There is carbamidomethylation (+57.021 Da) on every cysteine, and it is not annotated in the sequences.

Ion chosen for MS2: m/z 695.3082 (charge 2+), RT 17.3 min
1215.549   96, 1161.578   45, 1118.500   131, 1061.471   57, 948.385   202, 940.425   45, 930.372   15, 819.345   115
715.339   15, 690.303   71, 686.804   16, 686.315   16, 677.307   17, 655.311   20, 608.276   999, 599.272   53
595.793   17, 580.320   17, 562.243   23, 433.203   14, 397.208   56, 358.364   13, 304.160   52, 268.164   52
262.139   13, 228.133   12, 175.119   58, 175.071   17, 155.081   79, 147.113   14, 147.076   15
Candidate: SSPGLEEQEEER - 99%
Chemical formula: C55H88N16O26
Theoretical neutral mass: 1388.6056 Da
Bond coverage: 10 of 11
Protein match: Immunoglobulin superfamily member 3 (IGSF3, O75054)
Protein's organism: Homo sapiens
Fragment assignments:
1215.549   96 y10, 1161.578   45 ?, 1118.500   131 y9, 1061.471   57 y8, 948.385   202 y7, 940.425   45 ?, 930.372   15 y7-H2O, 819.345   115 y6
715.339   15 ?, 690.303   71 y5, 686.804   16 ?, 686.315   16 ?, 677.307   17 ?, 655.311   20 ?, 608.276   999 y10++, 599.272   53 y10-H2O++
595.793   17 ?, 580.320   17 ?, 562.243   23 y4, 433.203   14 y3, 397.208   56 internal-PGLE, 358.364   13 ?, 304.160   52 y2, 268.164   52 internal-PGL
262.139   13 ?, 228.133   12 ?, 175.119   58 y1, 175.071   17 b2, 155.081   79 internal-PG, 147.113   14 ?, 147.076   15 a2

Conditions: This one is from Homo sapiens. Sample conditions: strain: HEK293T; material: virus-like particles; genotype: GAG-unrelated bait (control). Protease: trypsin. Fragmentation technique: HCD.